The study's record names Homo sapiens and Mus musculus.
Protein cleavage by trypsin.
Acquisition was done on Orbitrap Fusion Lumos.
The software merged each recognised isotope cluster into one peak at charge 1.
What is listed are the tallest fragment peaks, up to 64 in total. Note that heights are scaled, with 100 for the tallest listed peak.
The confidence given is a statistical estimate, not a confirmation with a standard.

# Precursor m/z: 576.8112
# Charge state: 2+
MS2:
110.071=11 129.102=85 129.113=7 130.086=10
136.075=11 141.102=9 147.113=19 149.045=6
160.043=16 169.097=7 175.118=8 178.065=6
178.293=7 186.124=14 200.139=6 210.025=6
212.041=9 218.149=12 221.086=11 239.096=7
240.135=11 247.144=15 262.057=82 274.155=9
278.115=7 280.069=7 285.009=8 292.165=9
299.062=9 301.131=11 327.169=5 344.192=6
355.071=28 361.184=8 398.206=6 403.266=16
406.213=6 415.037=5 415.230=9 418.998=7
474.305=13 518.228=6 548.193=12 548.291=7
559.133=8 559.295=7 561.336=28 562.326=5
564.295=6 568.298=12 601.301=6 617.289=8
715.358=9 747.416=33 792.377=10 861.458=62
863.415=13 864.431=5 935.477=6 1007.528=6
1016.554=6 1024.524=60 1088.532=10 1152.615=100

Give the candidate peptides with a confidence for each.
KYNWSAK(+57.02)AK
Confidence in the match: 90%
Next best: none

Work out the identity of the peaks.
129.102 = y1-H2O; 130.086 = y1-NH3; 136.075 = immonium Y; 147.113 = y1; 200.139 = y2-H2O; 218.149 = y2; 274.155 = b2-H2O; 292.165 = b2; 344.192 = internal SAK(+57.02); 403.266 = y3; 406.213 = b3; 415.230 = internal SAK(+57.02)A; 474.305 = y4; 561.336 = y5; 568.298 = precursor-NH3²⁺; 747.416 = y6; 861.458 = y7; 935.477 = b7; 1024.524 = y8; 1152.615 = precursor